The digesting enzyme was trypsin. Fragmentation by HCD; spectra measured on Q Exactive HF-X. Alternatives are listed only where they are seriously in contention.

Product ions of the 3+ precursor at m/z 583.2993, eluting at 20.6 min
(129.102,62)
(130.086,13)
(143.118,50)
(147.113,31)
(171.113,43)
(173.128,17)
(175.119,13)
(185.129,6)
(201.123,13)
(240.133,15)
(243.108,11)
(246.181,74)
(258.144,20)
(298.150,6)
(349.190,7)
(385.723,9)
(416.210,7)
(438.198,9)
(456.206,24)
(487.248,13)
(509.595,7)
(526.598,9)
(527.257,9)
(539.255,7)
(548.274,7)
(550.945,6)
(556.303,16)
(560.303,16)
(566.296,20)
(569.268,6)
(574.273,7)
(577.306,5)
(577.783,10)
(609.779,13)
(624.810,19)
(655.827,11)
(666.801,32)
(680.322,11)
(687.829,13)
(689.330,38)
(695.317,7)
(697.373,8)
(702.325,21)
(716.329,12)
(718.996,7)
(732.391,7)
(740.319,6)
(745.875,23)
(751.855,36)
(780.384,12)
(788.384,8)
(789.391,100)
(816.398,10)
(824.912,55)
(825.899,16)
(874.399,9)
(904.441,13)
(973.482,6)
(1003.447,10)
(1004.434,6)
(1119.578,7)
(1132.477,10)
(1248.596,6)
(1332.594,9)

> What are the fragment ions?
147.11 -> y1 +K | 246.18 -> y2 +V | 732.39 -> y6 | 904.44 -> y8 +GD | 1119.58 -> y10 +SK | 624.81 -> y11(2+) +E | 689.33 -> y12(2+) +E | 745.88 -> y13(2+) +L | 789.39 -> y14(2+) +S | 526.60 -> y14(3+) | 824.91 -> y15(2+) +A | 171.11 -> b2 +VA | 258.14 -> b3 +S | 751.86 -> b14(2+) | 129.10 -> y1-H2O | 130.09 -> y1-NH3 | 680.32 -> y12-H2O(2+) | 780.38 -> y14-H2O(2+) | 816.40 -> y15-NH3(2+) | 240.13 -> b3-H2O | 143.12 -> a2 | 173.13 -> internal SL-CO | 201.12 -> internal SL

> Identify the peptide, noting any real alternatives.
  VASLEESKGDRSQDVK 0.99